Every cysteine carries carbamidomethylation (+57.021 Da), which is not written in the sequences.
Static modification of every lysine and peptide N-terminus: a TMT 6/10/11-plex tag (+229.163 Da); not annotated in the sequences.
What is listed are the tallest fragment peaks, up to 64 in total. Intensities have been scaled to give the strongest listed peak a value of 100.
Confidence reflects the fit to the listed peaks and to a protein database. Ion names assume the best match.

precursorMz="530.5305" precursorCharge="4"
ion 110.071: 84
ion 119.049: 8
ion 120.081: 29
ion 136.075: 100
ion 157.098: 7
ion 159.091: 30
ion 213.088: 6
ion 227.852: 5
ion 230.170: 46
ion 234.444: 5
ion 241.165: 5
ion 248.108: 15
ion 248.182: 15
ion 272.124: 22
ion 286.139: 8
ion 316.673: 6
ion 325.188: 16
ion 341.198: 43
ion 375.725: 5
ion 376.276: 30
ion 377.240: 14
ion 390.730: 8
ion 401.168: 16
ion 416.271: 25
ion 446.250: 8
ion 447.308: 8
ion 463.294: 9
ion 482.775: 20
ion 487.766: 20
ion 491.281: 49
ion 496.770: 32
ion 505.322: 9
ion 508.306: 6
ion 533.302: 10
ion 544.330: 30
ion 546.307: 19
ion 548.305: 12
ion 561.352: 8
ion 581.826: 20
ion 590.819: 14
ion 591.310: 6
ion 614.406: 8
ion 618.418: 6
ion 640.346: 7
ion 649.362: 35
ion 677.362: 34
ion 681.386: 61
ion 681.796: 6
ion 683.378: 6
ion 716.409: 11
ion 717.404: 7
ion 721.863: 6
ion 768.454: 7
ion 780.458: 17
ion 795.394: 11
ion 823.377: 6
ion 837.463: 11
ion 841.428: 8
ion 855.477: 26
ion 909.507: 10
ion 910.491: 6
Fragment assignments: 376.276 (y1), 447.308 (y2), 544.330 (y3), 681.386 (y4), 341.198 (y4^2+), 780.458 (y5), 390.730 (y5^2+), 909.507 (y6), 533.302 (y8^2+), 590.819 (y9^2+), 640.346 (y10^2+), 377.240 (b1), 491.281 (b2), 677.362 (b3), 446.250 (y6-H2O^2+), 649.362 (a3), 157.098 (internal GV), 272.124 (internal VDG), 286.139 (internal GVE), 401.168 (internal DGVE), 110.071 (imm. H), 120.081 (imm. F), 136.075 (imm. Y), 159.091 (imm. W), 230.170 (tag ion)
Peptide call: FNWYVDGVEVHN(-nh3)AK (prob. 75%)

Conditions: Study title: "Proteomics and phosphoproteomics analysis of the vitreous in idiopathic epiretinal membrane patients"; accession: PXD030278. This one is from Homo sapiens. Sample conditions: material: vitreous humor. The digest was prepared with trypsin. These are HCD spectra acquired on Orbitrap Exploris 480.